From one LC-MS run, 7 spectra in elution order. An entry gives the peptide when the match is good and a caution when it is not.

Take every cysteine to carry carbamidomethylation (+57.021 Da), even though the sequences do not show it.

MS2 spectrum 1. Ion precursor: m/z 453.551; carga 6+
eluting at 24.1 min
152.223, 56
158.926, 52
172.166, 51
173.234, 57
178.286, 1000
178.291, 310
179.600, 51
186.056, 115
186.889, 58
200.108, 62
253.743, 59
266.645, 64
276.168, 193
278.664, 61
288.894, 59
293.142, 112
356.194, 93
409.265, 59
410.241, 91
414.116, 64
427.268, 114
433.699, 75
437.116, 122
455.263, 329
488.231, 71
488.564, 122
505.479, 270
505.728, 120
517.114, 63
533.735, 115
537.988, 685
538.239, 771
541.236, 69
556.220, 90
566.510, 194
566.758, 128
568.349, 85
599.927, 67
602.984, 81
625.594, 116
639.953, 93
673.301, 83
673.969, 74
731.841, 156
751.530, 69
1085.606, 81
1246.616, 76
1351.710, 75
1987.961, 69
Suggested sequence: AGLNVLMTDAHMPPHQHGSHHGDTR
Confidence: 90%
Modified residues: none
Explained intensity: 20%
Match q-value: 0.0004
Protein: N-methyl-L-tryptophan oxidase (solA, P58523)
Position in protein: 24-48
Fragment assignments:
- y2, 276.168
- y5^2+, 293.142
- y8^2+, 433.699
- y13^2+, 731.841
- y13^3+, 488.231
- y18^3+, 673.301
- b4, 356.194
- b5, 455.263
- b6, 568.349
- a5, 427.268
- y13^3+ M+1, 488.564

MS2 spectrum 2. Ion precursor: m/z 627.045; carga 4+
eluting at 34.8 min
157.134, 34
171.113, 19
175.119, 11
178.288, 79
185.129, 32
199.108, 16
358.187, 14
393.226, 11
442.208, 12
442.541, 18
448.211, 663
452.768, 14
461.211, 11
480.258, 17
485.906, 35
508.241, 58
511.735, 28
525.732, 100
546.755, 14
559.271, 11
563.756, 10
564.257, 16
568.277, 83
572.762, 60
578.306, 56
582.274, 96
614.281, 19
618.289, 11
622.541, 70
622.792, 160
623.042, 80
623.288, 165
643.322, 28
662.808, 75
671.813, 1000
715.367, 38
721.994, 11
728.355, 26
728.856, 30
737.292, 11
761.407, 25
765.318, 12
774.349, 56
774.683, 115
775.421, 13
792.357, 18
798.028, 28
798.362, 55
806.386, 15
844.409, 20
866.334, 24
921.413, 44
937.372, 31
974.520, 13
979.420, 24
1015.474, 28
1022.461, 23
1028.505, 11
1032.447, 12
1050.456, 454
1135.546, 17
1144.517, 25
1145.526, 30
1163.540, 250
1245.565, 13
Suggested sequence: LASAHYYDELPTEGNEHGQAFR
Confidence: 99%
Modified residues: none
Explained intensity: 86%
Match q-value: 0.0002
Protein: Fumarate hydratase class I, anaerobic (fumB, P14407)
Position in protein: 247-268
Fragment assignments:
- y1, 175.119
- y3, 393.226
- y5, 578.306
- y6, 715.367
- y6^2+, 358.187
- y7, 844.409
- y9, 1015.474
- y9^2+, 508.241
- y10, 1144.517
- y10^2+, 572.762
- y11, 1245.565
- y11^2+, 623.288
- y12^2+, 671.813
- y12^3+, 448.211
- y13^2+, 728.355
- y13^3+, 485.906
- y21^3+, 798.028
- b2, 185.129
- b5, 480.258
- b6, 643.322
- b7, 806.386
- b8, 921.413
- b8^2+, 461.211
- b9, 1050.456
- b9^2+, 525.732
- b10, 1163.540
- b10^2+, 582.274
- y10-H2O^2+, 563.756
- y11-H2O^2+, 614.281
- y12-H2O^2+, 662.808
- b9-H2O, 1032.447
- b10-H2O, 1145.526
- a2, 157.134
- a9, 1022.461
- a10, 1135.546
- precursor-H2O^4+, 622.541
- precursor-NH3^4+, 622.792
- int PT-CO, 171.113
- int PT, 199.108
- precursor-NH3^4+ M+1, 623.042
- y13^2+ M+1, 728.856
- y21^3+ M+1, 798.362

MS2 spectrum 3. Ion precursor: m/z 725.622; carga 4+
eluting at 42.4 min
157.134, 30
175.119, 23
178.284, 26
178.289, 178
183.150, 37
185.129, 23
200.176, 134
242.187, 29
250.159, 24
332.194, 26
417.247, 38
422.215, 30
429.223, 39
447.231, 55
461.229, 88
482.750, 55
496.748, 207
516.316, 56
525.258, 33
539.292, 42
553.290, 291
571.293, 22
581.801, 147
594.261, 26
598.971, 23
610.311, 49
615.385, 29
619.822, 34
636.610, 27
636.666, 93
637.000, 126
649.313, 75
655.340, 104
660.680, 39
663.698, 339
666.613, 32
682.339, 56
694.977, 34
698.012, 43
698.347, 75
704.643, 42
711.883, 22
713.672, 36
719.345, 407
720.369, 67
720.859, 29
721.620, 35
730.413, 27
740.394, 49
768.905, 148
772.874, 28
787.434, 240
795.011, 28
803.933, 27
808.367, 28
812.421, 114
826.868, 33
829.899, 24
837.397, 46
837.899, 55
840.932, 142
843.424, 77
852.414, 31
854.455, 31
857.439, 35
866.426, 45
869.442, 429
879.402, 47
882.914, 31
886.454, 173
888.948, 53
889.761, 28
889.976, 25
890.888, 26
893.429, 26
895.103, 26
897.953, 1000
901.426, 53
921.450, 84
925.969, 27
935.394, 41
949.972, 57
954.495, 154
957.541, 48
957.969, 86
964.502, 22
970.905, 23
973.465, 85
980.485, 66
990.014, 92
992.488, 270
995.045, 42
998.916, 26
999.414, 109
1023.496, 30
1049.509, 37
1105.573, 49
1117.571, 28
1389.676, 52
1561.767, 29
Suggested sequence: TKHYDYIAIGGGSGGIASINRAAMYGQK
Confidence: 90%
Modified residues: none
Explained intensity: 50%
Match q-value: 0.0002
Protein: Glutathione reductase (gor, P06715)
Position in protein: 2-29
Fragment assignments:
- y3, 332.194
- y11^2+, 619.822
- y12^2+, 655.340
- y13^2+, 711.883
- y14^2+, 740.394
- y15^2+, 768.905
- y16^2+, 812.421
- y17^2+, 840.932
- y18^2+, 869.442
- y19^2+, 897.953
- y19^3+, 598.971
- y20^2+, 954.495
- y20^3+, 636.666
- y21^2+, 990.014
- b6, 808.367
- b7, 921.450
- b7^2+, 461.229
- b8, 992.488
- b8^2+, 496.748
- b9, 1105.573
- b9^2+, 553.290
- b10^2+, 581.801
- b11^2+, 610.311
- b13^2+, 682.339
- y19-H2O^2+, 888.948
- b18-NH3^2+, 866.426
- int IA-CO, 157.134
- int IA, 185.129
- int KHY, 429.223
- y20^3+ M+1, 637.000

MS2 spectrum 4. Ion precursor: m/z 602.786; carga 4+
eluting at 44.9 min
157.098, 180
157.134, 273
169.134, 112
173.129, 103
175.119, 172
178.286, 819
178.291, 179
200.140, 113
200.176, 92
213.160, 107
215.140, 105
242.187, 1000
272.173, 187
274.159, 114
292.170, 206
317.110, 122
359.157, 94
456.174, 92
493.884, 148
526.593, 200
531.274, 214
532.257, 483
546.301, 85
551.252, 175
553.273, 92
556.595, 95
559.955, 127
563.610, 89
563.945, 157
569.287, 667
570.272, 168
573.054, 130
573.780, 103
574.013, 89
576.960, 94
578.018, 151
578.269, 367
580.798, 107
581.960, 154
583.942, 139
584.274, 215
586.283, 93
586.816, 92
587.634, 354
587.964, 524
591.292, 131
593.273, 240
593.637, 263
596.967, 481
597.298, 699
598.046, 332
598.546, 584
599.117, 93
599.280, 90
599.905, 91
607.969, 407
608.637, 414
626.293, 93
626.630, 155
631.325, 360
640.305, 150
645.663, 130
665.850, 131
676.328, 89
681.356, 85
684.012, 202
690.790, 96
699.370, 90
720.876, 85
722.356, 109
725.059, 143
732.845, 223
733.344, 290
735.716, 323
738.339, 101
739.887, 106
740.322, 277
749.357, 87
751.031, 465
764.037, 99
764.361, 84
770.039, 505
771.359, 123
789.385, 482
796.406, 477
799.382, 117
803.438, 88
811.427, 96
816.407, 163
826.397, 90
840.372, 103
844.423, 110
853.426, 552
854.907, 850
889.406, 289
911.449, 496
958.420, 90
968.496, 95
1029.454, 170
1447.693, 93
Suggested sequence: VPDDM[Oxidation]AIAGFHGHDIGQVMEPR
Confidence: 90%
Modified residues: oxidation on M5
Explained intensity: 16%
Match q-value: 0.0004
Protein: HTH-type transcriptional regulator GntR (gntR, P0ACP5)
Position in protein: 265-286
Fragment assignments:
- y1, 175.119
- y2, 272.173
- y4, 532.257
- y5, 631.325
- y7, 816.407
- y10^2+, 591.292
- y21^4+, 578.018
- b14^2+, 740.322
- b14^3+, 493.884
- b17^2+, 889.406
- b17^3+, 593.273
- b18^3+, 626.293
- y7-NH3, 799.382
- a2, 169.134
- y21^4+ M+1, 578.269
- b18^3+ M+1, 626.630

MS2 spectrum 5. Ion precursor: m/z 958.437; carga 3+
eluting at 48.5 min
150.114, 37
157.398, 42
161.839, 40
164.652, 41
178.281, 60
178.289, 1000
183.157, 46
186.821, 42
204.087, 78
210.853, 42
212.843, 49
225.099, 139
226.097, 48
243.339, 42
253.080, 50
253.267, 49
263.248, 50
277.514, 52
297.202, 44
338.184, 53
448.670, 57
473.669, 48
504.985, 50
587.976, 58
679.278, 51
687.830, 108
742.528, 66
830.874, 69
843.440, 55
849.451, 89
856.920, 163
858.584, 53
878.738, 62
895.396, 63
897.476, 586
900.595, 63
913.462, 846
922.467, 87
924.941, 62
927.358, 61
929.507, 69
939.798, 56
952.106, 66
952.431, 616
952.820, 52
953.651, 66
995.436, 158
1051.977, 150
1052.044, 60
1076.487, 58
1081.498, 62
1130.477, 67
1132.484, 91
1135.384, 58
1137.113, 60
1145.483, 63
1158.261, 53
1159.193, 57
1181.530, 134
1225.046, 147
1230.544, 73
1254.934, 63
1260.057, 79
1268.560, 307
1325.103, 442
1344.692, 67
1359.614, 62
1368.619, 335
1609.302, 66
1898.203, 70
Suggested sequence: HSLSSCVIAEENGDMERDYAYTIGR
Confidence: 90%
Modified residues: only the fixed ones
Explained intensity: 35%
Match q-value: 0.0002
Protein: Metalloprotease PmbA (pmbA, P0AFK1)
Position in protein: 187-211
Fragment assignments:
- y7, 843.440
- y11^2+, 687.830
- y14^2+, 830.874
- y15^2+, 895.396
- y17^2+, 995.436
- y18^2+, 1051.977
- y20^2+, 1181.530
- y21^2+, 1225.046
- y22^2+, 1268.560
- y23^2+, 1325.103
- y24^2+, 1368.619
- b2, 225.099
- b3, 338.184
- y22-NH3^2+, 1260.057
- y24-H2O^2+, 1359.614
- precursor-H2O^3+, 952.431

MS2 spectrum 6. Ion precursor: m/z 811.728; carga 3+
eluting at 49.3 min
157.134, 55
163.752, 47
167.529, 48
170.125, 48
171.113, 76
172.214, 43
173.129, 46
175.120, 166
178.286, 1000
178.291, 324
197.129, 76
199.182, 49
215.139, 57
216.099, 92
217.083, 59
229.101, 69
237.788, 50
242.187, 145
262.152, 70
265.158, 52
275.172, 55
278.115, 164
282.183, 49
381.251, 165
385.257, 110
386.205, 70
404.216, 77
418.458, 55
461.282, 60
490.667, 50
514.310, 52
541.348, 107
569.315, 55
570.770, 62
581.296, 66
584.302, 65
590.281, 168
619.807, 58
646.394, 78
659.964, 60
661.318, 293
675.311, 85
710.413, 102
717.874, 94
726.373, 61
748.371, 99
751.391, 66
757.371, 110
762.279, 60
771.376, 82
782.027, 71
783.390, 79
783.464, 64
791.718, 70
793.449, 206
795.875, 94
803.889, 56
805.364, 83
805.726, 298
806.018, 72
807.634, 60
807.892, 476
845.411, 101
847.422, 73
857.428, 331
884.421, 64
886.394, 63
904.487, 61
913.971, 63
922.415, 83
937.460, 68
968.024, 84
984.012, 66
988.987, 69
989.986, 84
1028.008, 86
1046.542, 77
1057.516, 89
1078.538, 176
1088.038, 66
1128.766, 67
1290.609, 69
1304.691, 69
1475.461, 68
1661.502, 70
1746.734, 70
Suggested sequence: YNTNGGIVTGDGM[Oxidation]GMALSHGVPLR
Confidence: 65%
Also possible: YNTNGGIVTGDGMGM[Oxidation]ALSHGVPLR (confidence 25%)
Localization is not certain.
Protein: Fumarate reductase flavoprotein subunit (frdA, P00363)
Position in protein: 202-225
Fragment assignments (best match):
- y1, 175.120
- y3, 385.257
- y5, 541.348
- y11^2+, 569.315
- y15^2+, 757.371
- y16^2+, 807.892
- y17^2+, 857.428
- y18^2+, 913.971
- y21^2+, 1028.008
- y22^2+, 1078.538
- b2, 278.115
- y15-H2O^2+, 748.371
- y22-CH4SO^2+, 1046.542
- precursor-H2O^3+, 805.726

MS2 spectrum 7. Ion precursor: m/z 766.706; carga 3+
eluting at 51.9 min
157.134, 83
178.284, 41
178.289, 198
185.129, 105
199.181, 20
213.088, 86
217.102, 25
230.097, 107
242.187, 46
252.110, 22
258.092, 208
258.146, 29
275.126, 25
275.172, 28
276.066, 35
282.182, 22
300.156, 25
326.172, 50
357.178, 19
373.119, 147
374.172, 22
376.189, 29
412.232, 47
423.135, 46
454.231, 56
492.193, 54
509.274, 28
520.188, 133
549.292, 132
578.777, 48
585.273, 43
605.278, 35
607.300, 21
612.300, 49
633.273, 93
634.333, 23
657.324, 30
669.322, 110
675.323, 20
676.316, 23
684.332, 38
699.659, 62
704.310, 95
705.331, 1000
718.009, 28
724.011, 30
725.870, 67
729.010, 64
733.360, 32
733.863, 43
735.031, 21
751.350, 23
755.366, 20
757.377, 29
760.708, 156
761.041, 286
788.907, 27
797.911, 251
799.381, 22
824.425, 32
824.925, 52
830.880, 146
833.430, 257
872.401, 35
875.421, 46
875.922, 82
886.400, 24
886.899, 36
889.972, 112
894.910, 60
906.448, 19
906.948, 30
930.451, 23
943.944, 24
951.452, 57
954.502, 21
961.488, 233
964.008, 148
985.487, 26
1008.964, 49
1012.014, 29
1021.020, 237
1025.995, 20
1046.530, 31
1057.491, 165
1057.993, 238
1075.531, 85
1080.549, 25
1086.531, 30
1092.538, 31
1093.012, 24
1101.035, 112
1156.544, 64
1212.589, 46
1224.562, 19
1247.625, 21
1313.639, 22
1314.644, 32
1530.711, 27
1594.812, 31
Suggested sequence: IAPDLQMPFEPSHENM[Oxidation]ANLK
Confidence: 90%
Modified residues: oxidation on M16
Explained intensity: 36%
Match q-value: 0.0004
Protein: Pyrimidine/purine nucleotide 5'-monophosphate nucleosidase (ppnN, P0ADS0)
Position in protein: 355-374
Fragment assignments:
- y10, 1156.544
- y10^2+, 578.777
- y14^2+, 830.880
- y15^2+, 894.910
- y16^2+, 951.452
- y17^2+, 1008.964
- y18^2+, 1057.491
- y18^3+, 705.331
- y19^2+, 1093.012
- y19^3+, 729.010
- b2, 185.129
- b3, 282.182
- y2-H2O, 242.187
- y15-NH3^2+, 886.400
- a2, 157.134
- precursor-H2O^3+, 760.708
- precursor-H2O^3+ M+1, 761.041
- y15-NH3^2+ M+1, 886.899
- y18^2+ M+1, 1057.993

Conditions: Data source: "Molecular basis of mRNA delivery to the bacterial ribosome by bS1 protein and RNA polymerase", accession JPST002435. Sample origin: Escherichia coli. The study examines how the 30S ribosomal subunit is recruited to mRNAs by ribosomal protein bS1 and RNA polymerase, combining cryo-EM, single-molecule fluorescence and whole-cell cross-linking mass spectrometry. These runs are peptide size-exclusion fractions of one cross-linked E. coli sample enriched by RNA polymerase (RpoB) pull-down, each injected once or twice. The sample: fraction: peptide SEC fraction 8. Protein digestion was performed with trypsin. Acquisition: HCD on Orbitrap Fusion Lumos.